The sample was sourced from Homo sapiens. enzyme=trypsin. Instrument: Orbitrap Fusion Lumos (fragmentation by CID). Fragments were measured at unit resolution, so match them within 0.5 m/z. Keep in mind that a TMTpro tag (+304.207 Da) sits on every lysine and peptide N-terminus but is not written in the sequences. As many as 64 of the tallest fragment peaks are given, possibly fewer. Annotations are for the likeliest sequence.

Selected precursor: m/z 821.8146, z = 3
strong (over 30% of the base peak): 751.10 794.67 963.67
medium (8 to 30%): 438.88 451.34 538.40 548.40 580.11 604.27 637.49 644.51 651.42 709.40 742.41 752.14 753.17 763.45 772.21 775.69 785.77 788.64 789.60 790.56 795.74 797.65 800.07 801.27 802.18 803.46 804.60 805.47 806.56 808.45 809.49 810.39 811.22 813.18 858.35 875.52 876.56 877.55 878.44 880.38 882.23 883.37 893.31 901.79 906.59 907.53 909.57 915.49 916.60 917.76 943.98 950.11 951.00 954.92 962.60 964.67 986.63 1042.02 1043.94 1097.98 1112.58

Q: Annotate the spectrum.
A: 451.34 is y(1), 538.40 is y(2), 651.42 is y(3), 876.56 is y(5), 709.40 is y(10)++, 804.60 is b(5), 644.51 is b(9)++, 751.10 is b(11)++, 794.67 is b(12)++, 963.67 is y(6) or b(15)++, 877.55 is y(5) M+1

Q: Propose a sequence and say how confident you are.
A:
1. AELSVLEQLNVSPQISK [99%]

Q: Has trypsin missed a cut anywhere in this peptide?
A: None present.